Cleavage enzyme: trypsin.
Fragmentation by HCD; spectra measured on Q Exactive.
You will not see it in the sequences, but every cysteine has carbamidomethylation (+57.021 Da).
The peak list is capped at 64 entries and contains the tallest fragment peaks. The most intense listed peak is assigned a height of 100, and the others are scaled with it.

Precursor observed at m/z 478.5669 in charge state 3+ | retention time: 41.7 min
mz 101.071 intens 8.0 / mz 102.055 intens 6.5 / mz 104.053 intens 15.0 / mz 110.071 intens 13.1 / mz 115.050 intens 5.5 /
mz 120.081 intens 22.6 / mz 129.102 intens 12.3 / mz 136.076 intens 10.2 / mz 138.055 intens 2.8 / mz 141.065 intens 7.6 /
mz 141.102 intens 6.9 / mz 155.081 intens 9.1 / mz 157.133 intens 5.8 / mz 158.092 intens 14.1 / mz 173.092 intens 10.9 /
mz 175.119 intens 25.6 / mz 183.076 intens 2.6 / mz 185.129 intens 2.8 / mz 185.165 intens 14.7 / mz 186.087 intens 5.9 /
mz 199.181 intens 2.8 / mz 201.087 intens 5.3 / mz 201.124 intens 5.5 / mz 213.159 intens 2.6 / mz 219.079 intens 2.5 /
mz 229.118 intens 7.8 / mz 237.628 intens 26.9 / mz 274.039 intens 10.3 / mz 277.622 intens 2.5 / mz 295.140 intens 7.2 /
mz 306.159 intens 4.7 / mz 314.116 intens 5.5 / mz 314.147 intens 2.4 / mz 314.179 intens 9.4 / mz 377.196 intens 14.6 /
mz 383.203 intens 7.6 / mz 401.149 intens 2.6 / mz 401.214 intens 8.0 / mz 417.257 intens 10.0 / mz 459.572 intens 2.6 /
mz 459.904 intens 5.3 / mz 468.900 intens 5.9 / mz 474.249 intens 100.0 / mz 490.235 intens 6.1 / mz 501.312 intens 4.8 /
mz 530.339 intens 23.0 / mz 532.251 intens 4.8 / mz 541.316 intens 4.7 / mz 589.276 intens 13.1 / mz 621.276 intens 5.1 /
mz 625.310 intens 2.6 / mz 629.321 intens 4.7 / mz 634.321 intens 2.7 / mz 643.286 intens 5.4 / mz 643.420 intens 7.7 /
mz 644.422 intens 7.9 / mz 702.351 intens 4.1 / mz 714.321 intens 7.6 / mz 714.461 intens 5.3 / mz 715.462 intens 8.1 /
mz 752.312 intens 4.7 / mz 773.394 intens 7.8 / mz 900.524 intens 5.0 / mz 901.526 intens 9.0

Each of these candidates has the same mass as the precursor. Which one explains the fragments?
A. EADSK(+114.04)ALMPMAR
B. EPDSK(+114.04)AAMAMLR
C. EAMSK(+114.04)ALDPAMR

C
Matching b and y ions: 5 for A, 1 for B and 9 for C.

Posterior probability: 0.99
Labelled peaks:
474.249	y4
237.628	y4²⁺
175.119	y1
104.053	immonium M
377.196	y3
158.092	y1-NH3
589.276	y5
173.092	a2
401.214	int(SK(+114.04)A)
773.394	y7
229.118	int(LD)
714.321	b6-H2O
383.203	int(SK(+114.04)A-H2O)
295.140	y5²⁺
102.055	a1
157.133	int(AL-CO)
314.116	b3-H2O
201.124	int(LD-CO)
643.286	b5-H2O
201.087	b2
532.251	int(AMSK(+114.04))
306.159	y2
185.129	int(AL)
183.076	b2-H2O
401.149	b4-H2O
219.079	int(MS)